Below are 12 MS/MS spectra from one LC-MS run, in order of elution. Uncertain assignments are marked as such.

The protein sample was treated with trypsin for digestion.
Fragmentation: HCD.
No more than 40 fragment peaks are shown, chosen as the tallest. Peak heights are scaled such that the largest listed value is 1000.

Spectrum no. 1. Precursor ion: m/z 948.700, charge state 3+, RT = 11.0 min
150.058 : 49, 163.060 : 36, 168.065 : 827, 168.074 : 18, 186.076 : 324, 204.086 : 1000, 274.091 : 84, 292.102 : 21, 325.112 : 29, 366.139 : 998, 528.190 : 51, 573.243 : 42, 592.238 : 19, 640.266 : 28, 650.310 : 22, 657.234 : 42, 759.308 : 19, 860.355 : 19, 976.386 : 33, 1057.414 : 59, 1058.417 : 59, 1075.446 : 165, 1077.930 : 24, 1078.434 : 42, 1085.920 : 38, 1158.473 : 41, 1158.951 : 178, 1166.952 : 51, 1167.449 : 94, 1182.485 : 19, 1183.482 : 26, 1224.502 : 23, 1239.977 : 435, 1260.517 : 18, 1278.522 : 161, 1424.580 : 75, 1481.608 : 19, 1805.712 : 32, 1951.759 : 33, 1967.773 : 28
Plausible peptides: {"NTTGEHC[Carbamidomethyl]EK carrying about 1769 Da of N-glycan of unsettled composition": 0.90}
Assignments:
* 573.243 = y4
* 759.308 = y6
* 860.355 = y7
* 640.266 = b6
* 168.065 = HexNAc-2H2O oxonium
* 186.076 = HexNAc-H2O oxonium
* 204.086 = HexNAc oxonium
* 366.139 = HexHexNAc oxonium
* 528.190 = Hex2HexNAc oxonium
* 1075.446 = Y0
* 1278.522 = Y1
* 1424.580 = Y1+Fuc
* 1481.608 = Y2
* 1805.712 = Y4
* 1967.773 = Y5

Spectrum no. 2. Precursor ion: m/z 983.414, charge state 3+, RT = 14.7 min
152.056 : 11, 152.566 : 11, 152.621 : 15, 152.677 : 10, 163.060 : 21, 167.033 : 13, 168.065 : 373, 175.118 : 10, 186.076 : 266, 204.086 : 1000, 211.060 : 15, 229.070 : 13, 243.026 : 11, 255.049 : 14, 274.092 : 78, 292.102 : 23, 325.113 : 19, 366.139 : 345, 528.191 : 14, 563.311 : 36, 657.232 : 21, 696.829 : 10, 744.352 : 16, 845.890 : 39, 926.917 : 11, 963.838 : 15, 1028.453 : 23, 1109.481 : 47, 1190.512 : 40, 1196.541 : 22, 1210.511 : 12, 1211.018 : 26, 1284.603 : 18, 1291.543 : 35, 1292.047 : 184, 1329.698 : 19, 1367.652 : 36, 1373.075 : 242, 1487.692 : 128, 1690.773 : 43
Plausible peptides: {"YKNNSDISSTR plus an N-glycan near 1664 Da; its composition is open": 0.90}
Assignments:
* 175.118 = y1
* 563.311 = y5
* 168.065 = HexNAc-2H2O oxonium
* 186.076 = HexNAc-H2O oxonium
* 204.086 = HexNAc oxonium
* 366.139 = HexHexNAc oxonium
* 528.191 = Hex2HexNAc oxonium
* 744.352 = Y1++
* 845.890 = Y2++
* 926.917 = Y3++
* 1284.603 = Y0
* 1487.692 = Y1
* 1690.773 = Y2

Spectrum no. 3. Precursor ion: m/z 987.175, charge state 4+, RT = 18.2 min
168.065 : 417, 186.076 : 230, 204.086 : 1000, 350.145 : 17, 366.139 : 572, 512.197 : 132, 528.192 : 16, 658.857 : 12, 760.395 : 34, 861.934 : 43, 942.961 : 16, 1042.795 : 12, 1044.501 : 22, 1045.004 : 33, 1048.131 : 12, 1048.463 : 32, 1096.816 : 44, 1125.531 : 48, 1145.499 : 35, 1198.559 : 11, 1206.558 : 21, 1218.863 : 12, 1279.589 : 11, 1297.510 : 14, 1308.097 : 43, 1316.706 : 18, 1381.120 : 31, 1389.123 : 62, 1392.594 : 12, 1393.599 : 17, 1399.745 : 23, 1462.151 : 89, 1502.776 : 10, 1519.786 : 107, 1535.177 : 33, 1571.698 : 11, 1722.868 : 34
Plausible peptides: none found

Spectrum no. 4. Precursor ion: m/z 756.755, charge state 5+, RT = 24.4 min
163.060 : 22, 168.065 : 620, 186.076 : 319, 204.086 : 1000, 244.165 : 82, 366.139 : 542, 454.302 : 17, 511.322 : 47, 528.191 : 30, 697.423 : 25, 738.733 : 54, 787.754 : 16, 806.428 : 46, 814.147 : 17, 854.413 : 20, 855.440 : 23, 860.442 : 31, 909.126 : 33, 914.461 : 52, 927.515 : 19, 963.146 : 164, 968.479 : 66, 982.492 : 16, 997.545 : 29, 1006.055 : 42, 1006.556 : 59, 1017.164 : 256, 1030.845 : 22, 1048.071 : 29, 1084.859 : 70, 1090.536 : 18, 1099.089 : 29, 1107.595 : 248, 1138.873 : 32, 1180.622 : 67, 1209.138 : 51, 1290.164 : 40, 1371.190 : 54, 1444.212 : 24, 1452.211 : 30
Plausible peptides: {"KLHINHNN[Glycan:HexNAc4Hex5Fuc1]LTESVGPLPK": 0.90}
Assignments:
* 244.165 = y2
* 454.302 = y4
* 511.322 = y5
* 697.423 = y7
* 927.515 = y9
* 168.065 = HexNAc-2H2O oxonium
* 186.076 = HexNAc-H2O oxonium
* 204.086 = HexNAc oxonium
* 366.139 = HexHexNAc oxonium
* 528.191 = Hex2HexNAc oxonium
* 738.733 = Y1+++
* 806.428 = Y2+++
* 860.442 = Y3+++
* 914.461 = Y4+++
* 968.479 = Y5+++
* 1006.055 = Y0++
* 1107.595 = Y1++
* 1180.622 = Y1+Fuc++
* 1209.138 = Y2++
* 1290.164 = Y3++
* 1371.190 = Y4++
* 1452.211 = Y5++
* 1006.556 = Y0++ iso1

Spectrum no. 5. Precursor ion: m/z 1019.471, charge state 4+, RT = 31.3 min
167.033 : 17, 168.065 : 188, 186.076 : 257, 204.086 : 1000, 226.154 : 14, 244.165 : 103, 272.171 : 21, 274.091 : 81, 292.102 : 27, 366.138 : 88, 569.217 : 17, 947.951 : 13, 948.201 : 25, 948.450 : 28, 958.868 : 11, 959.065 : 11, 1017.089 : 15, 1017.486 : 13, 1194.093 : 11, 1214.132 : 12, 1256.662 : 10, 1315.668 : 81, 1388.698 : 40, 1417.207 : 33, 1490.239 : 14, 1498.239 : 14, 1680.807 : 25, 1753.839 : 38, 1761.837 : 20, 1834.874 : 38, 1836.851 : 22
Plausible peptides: no reliable match

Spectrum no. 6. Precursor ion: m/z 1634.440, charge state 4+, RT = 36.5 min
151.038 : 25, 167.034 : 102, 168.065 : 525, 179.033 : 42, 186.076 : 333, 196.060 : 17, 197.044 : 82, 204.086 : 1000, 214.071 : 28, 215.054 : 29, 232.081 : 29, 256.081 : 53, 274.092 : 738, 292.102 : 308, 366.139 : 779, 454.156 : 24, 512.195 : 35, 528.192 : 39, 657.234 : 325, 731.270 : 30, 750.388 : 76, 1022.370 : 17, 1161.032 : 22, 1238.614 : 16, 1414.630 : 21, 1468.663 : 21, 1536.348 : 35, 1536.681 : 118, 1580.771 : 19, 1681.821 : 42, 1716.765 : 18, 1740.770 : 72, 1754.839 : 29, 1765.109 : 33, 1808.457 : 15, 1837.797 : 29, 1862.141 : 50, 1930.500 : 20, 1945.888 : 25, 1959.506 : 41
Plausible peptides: not identified

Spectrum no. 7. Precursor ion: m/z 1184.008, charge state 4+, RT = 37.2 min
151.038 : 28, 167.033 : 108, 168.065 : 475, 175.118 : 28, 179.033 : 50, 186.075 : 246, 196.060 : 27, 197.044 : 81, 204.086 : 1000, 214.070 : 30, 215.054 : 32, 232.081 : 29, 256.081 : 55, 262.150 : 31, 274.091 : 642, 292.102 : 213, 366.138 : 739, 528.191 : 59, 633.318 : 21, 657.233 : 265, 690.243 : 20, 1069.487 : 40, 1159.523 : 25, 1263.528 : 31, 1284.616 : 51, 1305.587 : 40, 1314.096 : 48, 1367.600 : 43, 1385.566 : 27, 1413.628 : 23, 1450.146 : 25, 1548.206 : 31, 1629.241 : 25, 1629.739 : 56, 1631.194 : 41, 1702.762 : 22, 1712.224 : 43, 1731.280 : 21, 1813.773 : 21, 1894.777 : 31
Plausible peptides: no reliable match

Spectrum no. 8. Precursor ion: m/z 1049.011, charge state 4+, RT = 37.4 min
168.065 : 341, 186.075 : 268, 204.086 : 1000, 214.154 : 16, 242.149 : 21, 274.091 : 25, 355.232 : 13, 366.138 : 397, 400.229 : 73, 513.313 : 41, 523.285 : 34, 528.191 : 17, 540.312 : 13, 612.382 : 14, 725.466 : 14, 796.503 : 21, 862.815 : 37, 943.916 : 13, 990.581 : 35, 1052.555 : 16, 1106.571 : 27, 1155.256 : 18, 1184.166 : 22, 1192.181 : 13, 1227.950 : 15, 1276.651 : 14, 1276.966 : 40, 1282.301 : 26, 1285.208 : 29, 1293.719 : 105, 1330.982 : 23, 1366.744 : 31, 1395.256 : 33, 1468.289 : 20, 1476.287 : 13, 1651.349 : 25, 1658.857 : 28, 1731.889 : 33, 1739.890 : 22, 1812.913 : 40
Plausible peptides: {"QLINALQIN[Glycan:HexNAc5Hex4Fuc1]NTAVGHALVLPAGR": 0.90}
Assignments:
* 400.229 = y4
* 513.313 = y5
* 612.382 = y6
* 725.466 = y7
* 796.503 = y8
* 990.581 = y10
* 242.149 = b2
* 355.232 = b3
* 540.312 = b5
* 523.285 = b5-NH3
* 214.154 = a2
* 168.065 = HexNAc-2H2O oxonium
* 186.075 = HexNAc-H2O oxonium
* 204.086 = HexNAc oxonium
* 366.138 = HexHexNAc oxonium
* 528.191 = Hex2HexNAc oxonium
* 862.815 = Y1+++
* 1192.181 = Y0++
* 1293.719 = Y1++
* 1366.744 = Y1+Fuc++
* 1395.256 = Y2++
* 1468.289 = Y2+Fuc++
* 1476.287 = Y3++

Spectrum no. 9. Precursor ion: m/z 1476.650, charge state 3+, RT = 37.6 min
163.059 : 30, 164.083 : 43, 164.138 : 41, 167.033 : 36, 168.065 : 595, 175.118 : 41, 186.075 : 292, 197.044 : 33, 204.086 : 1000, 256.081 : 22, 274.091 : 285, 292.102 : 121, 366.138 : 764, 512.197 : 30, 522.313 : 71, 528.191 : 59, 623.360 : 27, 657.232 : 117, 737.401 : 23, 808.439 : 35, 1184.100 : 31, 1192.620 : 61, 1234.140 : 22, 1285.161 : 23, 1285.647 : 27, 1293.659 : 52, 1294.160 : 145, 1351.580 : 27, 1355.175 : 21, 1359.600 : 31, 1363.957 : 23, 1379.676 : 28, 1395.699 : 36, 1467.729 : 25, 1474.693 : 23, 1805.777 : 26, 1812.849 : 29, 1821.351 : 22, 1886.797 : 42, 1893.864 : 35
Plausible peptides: no confident match

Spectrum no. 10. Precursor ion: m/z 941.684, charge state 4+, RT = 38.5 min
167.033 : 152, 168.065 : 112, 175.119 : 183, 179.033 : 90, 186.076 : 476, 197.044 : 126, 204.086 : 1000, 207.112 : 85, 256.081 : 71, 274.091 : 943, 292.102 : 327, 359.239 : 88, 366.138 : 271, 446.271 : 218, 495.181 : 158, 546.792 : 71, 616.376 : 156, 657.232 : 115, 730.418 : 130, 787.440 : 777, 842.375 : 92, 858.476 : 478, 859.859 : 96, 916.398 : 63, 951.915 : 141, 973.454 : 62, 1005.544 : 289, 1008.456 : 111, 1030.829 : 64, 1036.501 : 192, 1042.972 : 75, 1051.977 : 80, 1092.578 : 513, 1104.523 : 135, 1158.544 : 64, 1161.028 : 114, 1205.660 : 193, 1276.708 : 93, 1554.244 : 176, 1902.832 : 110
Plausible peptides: {"ADEATTQKQSGEDNQDLAISFAGNGLSALR + O-linked sugar of composition HexNAc1Hex1NeuAc1 (+656.228 Da) (site open)": 0.90}
Assignments:
* 175.119 = y1
* 359.239 = y3
* 446.271 = y4
* 616.376 = y6
* 730.418 = y7
* 787.440 = y8
* 858.476 = y9
* 1005.544 = y10
* 1092.578 = y11
* 546.792 = y11++
* 1205.660 = y12
* 1276.708 = y13
* 973.454 = b9
* 859.859 = b16++
* 916.398 = b17++
* 1902.832 = b18
* 951.915 = b18++
* 1008.456 = b19++
* 1051.977 = b20++
* 1161.028 = b22++
* 1042.972 = b20-H2O++
* 168.065 = HexNAc-2H2O oxonium
* 186.076 = HexNAc-H2O oxonium
* 204.086 = HexNAc oxonium
* 274.091 = NeuAc-H2O oxonium
* 292.102 = NeuAc oxonium
* 366.138 = HexHexNAc oxonium
* 657.232 = HexHexNAcNeuAc oxonium
* 1036.501 = Y0+++
* 1554.244 = Y0++

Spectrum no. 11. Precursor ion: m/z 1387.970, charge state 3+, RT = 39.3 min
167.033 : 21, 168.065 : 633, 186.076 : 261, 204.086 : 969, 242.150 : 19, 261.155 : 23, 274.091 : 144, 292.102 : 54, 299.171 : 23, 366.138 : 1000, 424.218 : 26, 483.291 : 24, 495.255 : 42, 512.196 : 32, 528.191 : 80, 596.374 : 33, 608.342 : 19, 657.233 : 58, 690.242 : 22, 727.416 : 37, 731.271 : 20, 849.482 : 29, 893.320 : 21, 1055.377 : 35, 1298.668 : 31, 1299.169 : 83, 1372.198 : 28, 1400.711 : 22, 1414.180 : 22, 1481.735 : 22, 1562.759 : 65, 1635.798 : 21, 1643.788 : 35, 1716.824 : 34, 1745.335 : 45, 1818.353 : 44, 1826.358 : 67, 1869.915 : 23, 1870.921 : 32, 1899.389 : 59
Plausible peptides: unknown

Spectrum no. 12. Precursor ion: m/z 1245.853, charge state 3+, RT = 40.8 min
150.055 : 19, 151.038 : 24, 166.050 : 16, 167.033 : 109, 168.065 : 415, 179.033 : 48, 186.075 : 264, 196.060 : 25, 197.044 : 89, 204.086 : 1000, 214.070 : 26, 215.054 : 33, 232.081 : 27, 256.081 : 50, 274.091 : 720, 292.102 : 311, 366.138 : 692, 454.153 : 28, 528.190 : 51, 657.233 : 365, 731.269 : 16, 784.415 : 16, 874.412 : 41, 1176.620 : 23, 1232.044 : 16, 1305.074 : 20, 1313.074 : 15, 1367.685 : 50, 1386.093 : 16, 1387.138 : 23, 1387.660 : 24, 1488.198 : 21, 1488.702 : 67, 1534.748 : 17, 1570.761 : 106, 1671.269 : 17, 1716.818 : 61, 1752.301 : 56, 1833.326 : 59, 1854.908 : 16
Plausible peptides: none found